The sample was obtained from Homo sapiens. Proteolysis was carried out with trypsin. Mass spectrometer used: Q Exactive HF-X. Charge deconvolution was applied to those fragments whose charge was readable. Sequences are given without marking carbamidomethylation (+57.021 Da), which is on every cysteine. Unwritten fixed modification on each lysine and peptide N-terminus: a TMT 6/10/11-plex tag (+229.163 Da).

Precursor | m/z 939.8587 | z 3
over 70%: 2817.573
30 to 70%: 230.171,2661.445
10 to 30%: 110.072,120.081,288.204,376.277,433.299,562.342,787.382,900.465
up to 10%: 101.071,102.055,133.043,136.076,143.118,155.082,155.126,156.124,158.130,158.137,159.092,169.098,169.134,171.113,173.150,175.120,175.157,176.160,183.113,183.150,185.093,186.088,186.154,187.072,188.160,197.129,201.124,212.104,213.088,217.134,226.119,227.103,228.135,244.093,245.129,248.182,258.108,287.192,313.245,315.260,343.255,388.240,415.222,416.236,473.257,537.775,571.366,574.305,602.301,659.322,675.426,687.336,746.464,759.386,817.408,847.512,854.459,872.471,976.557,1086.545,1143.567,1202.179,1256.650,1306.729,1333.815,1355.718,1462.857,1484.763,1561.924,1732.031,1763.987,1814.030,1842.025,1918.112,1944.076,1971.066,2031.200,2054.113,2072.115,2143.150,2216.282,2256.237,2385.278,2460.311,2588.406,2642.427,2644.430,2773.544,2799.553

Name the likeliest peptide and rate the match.
1. GEGEGQIWGLVEKETAIEGK (high)

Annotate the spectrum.
  2817.573 parent
  230.171 cleaved tag
  787.382 b6
  433.299 y2
  376.277 y1
  900.465 b7
  562.342 y3
  1333.815 y8
  1918.112 y13
  847.512 y6
  416.236 b2
  1732.031 y12
  1462.857 y9
  602.301 b4
  1971.066 b14
  1143.567 b9
  159.092 imm(W)
  1256.650 b10
  675.426 y4
  1086.545 b8
  976.557 y7
  746.464 y5
  1842.025 b13
  1561.924 y10
  2143.150 b16
  2072.115 b15
  759.386 a6
  2385.278 b18
  2216.282 y16
  872.471 a7
  1484.763 b12
  287.192 b1
  388.240 a2
  101.071 imm(Q)
  2256.237 b17
  574.305 a4
  659.322 b5
  1355.718 b11
  102.055 imm(E)
  2031.200 y14
  473.257 b3
  1814.030 a13
  415.222 int(ETAI)
  244.093 int(GEG)
  2054.113 b15-H2O